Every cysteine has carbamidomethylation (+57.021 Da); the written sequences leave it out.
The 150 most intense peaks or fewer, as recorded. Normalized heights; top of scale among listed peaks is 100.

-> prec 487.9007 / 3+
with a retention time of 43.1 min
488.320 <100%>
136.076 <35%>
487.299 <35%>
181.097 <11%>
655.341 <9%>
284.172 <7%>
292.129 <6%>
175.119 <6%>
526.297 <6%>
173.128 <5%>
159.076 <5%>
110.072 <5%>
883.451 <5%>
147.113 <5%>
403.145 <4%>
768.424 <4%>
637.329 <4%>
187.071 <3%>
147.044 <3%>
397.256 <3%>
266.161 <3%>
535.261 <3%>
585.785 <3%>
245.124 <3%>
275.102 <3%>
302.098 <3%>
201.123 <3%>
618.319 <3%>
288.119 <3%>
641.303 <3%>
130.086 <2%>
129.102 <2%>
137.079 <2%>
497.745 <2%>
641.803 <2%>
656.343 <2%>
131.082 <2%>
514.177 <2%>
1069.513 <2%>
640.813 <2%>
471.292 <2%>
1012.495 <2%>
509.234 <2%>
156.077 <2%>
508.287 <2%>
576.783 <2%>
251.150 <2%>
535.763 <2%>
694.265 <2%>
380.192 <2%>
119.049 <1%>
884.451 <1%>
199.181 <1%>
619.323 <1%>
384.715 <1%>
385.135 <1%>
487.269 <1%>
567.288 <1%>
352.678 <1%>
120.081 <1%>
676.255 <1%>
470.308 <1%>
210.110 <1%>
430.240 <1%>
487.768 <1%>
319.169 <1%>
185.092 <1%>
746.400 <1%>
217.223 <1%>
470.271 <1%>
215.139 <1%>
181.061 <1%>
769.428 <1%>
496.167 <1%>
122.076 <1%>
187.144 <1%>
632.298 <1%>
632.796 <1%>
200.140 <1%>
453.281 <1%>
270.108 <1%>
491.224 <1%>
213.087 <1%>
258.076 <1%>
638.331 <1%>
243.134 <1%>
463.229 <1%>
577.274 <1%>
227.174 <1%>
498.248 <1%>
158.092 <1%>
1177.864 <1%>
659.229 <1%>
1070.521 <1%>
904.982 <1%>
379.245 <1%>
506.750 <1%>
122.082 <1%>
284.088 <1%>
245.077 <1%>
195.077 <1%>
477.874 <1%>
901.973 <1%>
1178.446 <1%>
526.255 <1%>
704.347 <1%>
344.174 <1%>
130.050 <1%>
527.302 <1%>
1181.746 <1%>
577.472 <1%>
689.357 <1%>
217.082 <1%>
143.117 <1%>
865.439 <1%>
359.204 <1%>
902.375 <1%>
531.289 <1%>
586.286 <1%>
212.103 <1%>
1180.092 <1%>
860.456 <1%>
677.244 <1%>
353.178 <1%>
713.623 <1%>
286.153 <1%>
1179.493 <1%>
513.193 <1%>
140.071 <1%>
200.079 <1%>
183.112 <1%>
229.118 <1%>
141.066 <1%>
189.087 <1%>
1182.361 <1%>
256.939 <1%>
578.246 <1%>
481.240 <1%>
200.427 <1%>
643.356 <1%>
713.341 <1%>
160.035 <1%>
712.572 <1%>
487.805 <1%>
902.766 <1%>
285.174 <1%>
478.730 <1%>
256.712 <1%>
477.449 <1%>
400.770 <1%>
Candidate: YQTGEDLEELHK 99%
Mods: none
Chemical formula: C63H96N16O24
Calculated mass: 1460.6783 Da
Share of listed intensity explained: 43%
Bonds covered: 10 of 11
Source protein: Elongation factor 3 (A0A0F7SH72)
Protein positions: 766-777
Taxon: Phaffia rhodozyma
Stretches of unproven order: Y1-Q2
Explained peaks: imm(Y) = 136.076 | y_5 = 655.341 | y_2 = 284.172 | b_2 = 292.129 | y_4 = 526.297 | internal-TG = 159.076 | imm(H) = 110.072 | y_7 = 883.451 | y_1 = 147.113 | internal-TGED = 403.145 | y_6 = 768.424 | y_5-H2O = 637.329 | internal-GE = 187.071 | y_3 = 397.256 | y_2-H2O = 266.161 | y_9^2 = 535.261 | y_10^2 = 585.785 | b_2-NH3 = 275.102 | internal-GED = 302.098 | internal-DL-CO = 201.123 | internal-TGE = 288.119 | y_11-NH3^2 = 641.303 | y_1-NH3 = 130.086 | y_1-H2O = 129.102 | imm(Y) isotope = 137.079 | y_8-H2O^2 = 497.745 | y_11-NH3^2 isotope = 641.803 | y_5 isotope = 656.343 | internal-TG-CO = 131.082 | y_9 = 1069.513 | y_11-H2O^2 = 640.813 | y_8 = 1012.495 | internal-EELH = 509.234 | y_4-H2O = 508.287 | y_10-H2O^2 = 576.783 | internal-LH = 251.150 | y_9^2 isotope = 535.763 | b_6 = 694.265 | internal-ELH = 380.192 | y_7 isotope = 884.451 | y_6^2 = 384.715 | b_6-H2O = 676.255 | y_5-H2O^2 = 319.169 | internal-LE-CO = 215.139 | y_6 isotope = 769.428 | internal-TGE-H2O = 270.108 | y_5-H2O isotope = 638.331 | internal-LE = 243.134 | y_10-NH3^2 = 577.274 | y_8-H2O^2 isotope = 498.248 | y_9 isotope = 1070.521 | y_3-H2O = 379.245 | y_8^2 = 506.750 | internal-GED-H2O = 284.088 | internal-ED = 245.077 | y_9-H2O^2 = 526.255 | y_4 isotope = 527.302 | internal-ED-CO = 217.082 | y_7-H2O = 865.439 | y_10^2 isotope = 586.286 | b_6-NH3 = 677.244 | internal-DL = 229.118 | internal-TG-H2O = 141.066 | y_2 isotope = 285.174

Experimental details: Taxon: Phaffia rhodozyma. Proteins were extracted from 12 h cultures in urea buffer, alkylated with iodoacetamide, digested with trypsin and desalted on C18. K-ε-GG peptides were enriched by antibody. Analysis used nanoLC C18 on a Q Exactive HF-X in positive mode, DDA top20 with HCD. The sample: strain: CBS 6938; material: cells; time: 12 h culture; extract: K-ε-GG ubiquitin remnant peptide enrichment. Enzyme: trypsin. Note that the data were acquired on Q Exactive HF-X with HCD fragmentation.